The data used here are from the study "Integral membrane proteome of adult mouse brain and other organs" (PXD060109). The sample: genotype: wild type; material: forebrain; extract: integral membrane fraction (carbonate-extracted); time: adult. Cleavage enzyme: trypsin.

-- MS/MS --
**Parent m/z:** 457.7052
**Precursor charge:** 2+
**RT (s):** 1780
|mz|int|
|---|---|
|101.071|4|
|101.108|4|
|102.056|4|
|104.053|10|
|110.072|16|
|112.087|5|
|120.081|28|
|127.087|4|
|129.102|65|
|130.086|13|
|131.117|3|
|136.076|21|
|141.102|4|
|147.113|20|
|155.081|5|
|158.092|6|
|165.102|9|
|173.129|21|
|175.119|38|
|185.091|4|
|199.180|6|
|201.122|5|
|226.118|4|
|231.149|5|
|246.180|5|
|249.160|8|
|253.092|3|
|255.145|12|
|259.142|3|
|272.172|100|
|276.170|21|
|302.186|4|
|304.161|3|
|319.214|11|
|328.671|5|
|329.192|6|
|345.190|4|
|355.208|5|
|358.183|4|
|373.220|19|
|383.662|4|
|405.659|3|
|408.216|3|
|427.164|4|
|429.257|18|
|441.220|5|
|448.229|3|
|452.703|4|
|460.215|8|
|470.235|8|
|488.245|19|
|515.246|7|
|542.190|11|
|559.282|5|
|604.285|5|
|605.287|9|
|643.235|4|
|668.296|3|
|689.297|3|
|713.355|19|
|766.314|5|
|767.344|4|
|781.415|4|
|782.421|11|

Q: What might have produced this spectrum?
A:
1) KFC(+47.98)DTPR (confidence 90%)

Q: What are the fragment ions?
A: 175.119 y1, 272.172 y2, 373.220 y3, 488.245 y4, 276.170 b2, 427.164 b3, 542.190 b4, 643.235 b5, 158.092 y1-NH3, 255.145 y2-NH3, 355.208 y3-H2O, 470.235 y4-H2O, 259.142 b2-NH3, 101.108 a1, 112.087 imm. R-NH3, 120.081 imm. F

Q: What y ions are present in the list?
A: y1, y2, y3 and y4.

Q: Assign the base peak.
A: Ion y2 is the peak at m/z 272.172: the last 2 residues (PR), charge 1+.

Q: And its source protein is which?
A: Chondroitin sulfate proteoglycan 5 (Cspg5, Q71M36), residues 489 to 495.